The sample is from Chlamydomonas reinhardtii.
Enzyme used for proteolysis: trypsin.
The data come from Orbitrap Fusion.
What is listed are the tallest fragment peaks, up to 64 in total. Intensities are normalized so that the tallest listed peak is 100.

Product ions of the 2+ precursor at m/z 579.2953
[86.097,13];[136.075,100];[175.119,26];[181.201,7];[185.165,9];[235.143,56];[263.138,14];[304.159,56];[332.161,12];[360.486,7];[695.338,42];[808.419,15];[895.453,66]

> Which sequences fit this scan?
VYSLYLDER - confident

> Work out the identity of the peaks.
86.097 imm(L/I); 136.075 imm(Y); 175.119 y1; 235.143 a2; 263.138 b2; 304.159 y2; 332.161 b3-H2O; 695.338 y5; 808.419 y6; 895.453 y7